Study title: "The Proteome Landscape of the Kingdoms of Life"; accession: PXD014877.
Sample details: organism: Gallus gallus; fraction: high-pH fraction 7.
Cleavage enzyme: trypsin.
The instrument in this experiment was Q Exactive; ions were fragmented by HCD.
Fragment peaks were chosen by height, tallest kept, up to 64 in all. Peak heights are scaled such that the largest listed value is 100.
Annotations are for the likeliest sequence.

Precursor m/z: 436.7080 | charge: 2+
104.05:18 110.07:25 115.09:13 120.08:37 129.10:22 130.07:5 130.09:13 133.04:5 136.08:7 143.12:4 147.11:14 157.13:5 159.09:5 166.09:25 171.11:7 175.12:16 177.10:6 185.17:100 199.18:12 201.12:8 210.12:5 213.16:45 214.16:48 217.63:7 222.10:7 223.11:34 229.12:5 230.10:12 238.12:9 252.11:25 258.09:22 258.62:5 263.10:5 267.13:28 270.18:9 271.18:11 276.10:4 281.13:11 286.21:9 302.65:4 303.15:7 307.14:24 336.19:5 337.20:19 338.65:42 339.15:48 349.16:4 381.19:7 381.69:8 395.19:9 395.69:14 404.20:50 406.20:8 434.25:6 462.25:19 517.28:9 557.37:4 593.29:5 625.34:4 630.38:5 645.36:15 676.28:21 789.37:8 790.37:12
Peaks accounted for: 104.05 is imm. M | 110.07 is imm. H | 120.08 is imm. F | 166.09 is y1 | 252.11 is b2 | 263.10 is y2-NH3 | 349.16 is b3 | 434.25 is a4 | 462.25 is b4 | 593.29 is b5
Possible identities: {"HNPLMNF": 0.60}
Measured neutral mass: 871.401 Da